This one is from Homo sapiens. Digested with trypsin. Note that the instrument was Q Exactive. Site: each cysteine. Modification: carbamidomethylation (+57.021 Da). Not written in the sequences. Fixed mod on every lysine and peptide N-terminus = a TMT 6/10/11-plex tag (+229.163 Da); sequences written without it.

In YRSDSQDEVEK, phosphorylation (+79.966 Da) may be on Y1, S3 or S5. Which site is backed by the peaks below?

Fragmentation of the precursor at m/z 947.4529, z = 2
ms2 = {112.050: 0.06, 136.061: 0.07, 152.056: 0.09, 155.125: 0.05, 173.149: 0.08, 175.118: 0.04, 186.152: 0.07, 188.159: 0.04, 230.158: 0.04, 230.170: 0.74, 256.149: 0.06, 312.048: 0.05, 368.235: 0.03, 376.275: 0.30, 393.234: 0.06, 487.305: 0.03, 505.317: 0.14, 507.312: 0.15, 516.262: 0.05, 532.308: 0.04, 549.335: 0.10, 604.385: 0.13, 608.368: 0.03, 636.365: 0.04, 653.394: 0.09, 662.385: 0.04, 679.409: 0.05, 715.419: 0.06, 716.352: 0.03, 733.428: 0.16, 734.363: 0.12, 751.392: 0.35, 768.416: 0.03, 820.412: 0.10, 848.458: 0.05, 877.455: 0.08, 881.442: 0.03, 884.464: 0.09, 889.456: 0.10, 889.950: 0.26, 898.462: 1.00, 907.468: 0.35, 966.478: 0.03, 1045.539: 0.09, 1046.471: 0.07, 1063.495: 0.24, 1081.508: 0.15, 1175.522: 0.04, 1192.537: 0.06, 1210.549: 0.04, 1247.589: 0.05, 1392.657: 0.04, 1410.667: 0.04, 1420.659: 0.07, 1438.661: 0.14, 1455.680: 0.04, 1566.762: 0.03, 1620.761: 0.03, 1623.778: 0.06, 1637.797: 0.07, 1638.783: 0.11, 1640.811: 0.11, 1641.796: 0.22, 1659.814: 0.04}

Localization to S5 is in line with b3 at 636.365 and b4 at 751.392; localization to S3 is not. Localization to S5 is in line with b1 at 393.234, b2 at 549.335 and b4 at 751.392; localization to Y1 is not. Modified at S5: YRSDS[+79.9663]QDEVEK.

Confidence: high, 99%
Identified fragments: 230.170 intact tag, 376.275 y1, 393.234 b1, 487.305 y2-H2O, 505.317 y2, 532.308 b2-NH3, 549.335 b2, 604.385 y3, 608.368 a3, 636.365 b3, 715.419 y4-H2O, 733.428 y4, 734.363 b4-NH3, 751.392 b4, 820.412 b5-H3PO4, 848.458 y5, 898.462 precursor-H3PO4++, 1045.539 y7-H3PO4, 1063.495 b7-H3PO4, 1192.537 b8-H3PO4, 1247.589 y9-H3PO4, 1420.659 b10-H3PO4